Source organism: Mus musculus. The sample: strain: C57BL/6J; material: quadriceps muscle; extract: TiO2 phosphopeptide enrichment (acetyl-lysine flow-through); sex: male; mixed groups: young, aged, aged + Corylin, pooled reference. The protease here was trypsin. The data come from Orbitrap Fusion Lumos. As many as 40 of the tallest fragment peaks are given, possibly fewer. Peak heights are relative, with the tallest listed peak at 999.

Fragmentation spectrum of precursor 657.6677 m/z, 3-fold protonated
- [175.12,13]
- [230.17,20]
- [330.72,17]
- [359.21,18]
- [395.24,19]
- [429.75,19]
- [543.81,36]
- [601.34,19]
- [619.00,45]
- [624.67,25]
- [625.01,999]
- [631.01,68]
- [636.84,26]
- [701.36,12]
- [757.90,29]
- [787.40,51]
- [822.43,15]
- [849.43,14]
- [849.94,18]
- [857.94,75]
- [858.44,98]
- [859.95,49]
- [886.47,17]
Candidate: (tmt)-ELEGEVES(ph)EQK(tmt)R (99%)
Mods: a TMT 6/10/11-plex tag on the N-terminus, phosphorylation on S8 and a TMT 6/10/11-plex tag on K11
Elemental formula: C74[13C]8H138N19[15N]2O32P
Calculated monoisotopic mass: 1969.9763 Da
Mass error: +2.5 ppm
Cleavages seen: 7 of 11
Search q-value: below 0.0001
Protein match: Myosin-2 (Myh2, G3UW82)
Position in protein: 1828-1839
Organism: Mus musculus
Order taken from the database: L2-E3, G4-E5, E7-S8, Q10-K11
Peak identities: 175.12 is y1 | 230.17 is cleaved tag | 330.72 is y3++ | 359.21 is b1 | 395.24 is y4++ | 429.75 is y5-H3PO4++ | 543.81 is y7-H3PO4++ | 601.34 is b3 | 625.01 is parent-H3PO4+++ | 636.84 is y9-H3PO4++ | 701.36 is y10-H3PO4++ | 757.90 is y11-H3PO4++ | 787.40 is b5 | 886.47 is b6